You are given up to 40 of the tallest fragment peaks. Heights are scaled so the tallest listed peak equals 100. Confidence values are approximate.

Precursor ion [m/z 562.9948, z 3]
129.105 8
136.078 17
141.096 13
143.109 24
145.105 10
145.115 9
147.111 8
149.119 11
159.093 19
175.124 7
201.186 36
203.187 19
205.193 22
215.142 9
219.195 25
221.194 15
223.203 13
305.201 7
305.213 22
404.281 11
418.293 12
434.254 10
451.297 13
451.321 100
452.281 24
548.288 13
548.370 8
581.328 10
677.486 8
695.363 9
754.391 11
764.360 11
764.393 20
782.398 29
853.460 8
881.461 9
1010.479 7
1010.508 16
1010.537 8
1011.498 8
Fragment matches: 451.321 (y1+ +K(itraq8)); 677.486 (y3+ +LL); 452.281 (b1+ +(itraq8)-F); 581.328 (b2+ +E); 695.363 (b4+ +GG); 782.398 (b5+ +S); 881.461 (b6+ +V); 1010.508 (b7+ +E); 764.393 (b5-H2O+); 305.213 (cleaved tag)
First choice: (itraq8)-FEGGSVELLK(itraq8)
Confidence in the match: 0.99
Formula: C63[13C]14H127N17[15N]2O22; Mass error: -11.1 ppm; Intensity explained: 39%; Bonds covered: 7 of 9; Source protein: enoyl-CoA hydratase (HADHA, A0ABI7XMS2); Organism: Felis catus; Observed mass: 1685.963 Da; Order not fixed by the main ion series: none

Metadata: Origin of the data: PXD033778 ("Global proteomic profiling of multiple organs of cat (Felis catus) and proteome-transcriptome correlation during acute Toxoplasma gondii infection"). Sampled organism(s): Felis catus. Experimental condition: time: 7 days post-infection. Enzyme used for proteolysis: trypsin. For these measurements the instrument was TripleTOF 5600.